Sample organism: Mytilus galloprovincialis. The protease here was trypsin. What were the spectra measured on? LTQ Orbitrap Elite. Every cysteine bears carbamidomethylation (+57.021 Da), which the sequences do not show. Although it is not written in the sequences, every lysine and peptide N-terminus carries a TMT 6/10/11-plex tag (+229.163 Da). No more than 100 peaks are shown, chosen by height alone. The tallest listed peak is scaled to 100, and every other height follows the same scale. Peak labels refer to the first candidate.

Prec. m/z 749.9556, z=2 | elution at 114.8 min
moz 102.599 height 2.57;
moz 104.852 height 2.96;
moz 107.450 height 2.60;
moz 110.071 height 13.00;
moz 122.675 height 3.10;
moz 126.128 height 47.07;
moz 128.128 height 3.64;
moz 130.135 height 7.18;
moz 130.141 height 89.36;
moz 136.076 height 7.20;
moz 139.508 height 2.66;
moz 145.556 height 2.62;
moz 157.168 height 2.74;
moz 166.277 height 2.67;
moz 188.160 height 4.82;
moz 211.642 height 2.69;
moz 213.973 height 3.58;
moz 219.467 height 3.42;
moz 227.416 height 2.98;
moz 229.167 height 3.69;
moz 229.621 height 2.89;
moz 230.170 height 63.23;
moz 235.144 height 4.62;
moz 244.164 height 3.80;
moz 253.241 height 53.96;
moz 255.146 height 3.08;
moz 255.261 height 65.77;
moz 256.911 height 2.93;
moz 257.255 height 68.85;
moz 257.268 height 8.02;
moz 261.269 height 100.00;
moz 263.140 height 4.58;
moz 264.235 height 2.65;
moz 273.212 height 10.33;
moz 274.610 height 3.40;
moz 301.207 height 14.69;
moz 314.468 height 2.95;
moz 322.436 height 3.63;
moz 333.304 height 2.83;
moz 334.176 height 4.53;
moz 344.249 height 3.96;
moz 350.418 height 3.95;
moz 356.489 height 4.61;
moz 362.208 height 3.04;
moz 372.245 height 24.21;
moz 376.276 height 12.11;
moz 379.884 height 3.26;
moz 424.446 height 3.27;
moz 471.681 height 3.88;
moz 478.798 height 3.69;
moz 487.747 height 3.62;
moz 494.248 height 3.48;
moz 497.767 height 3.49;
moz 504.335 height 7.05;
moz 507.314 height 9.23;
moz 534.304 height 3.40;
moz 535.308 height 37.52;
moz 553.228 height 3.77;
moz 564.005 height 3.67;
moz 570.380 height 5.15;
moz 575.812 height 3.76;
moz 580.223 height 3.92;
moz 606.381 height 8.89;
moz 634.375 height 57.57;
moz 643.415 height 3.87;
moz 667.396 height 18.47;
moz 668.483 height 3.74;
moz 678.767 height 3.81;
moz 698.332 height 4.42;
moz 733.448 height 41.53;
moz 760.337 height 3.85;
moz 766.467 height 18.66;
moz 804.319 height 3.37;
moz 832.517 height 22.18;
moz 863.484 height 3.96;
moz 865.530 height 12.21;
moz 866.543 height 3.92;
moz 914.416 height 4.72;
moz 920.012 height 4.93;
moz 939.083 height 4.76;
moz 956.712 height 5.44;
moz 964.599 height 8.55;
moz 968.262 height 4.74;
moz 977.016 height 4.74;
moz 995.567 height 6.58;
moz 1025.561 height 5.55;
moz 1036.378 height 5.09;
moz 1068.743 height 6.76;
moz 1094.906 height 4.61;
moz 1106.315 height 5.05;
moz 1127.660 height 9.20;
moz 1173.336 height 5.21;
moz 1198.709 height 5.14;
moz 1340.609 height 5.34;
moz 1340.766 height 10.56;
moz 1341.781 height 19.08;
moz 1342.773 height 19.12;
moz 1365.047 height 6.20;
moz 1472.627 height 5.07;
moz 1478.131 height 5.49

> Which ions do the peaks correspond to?
376.276 is y1 +K, 504.335 is y2 +Q, 667.396 is y3 +Y, 766.467 is y4 +V, 865.530 is y5 +V, 964.599 is y6 +V, 1127.660 is y7 +Y, 1198.709 is y8 +A, 301.207 is b1 +A, 372.245 is b2 +A, 535.308 is b3 +Y, 634.375 is b4 +V, 733.448 is b5 +V, 832.517 is b6 +V, 995.567 is b7 +Y, 273.212 is a1, 344.249 is a2, 507.314 is a3, 606.381 is a4, 334.176 is internal AYV, 362.208 is internal YVV, 136.076 is imm(Y), 230.170 is cleaved tag, 126.128 is reporter ion, 128.128 is reporter ion, 130.135 is reporter ion, 130.141 is reporter ion

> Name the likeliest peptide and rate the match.
  AAYVVVYQK | firm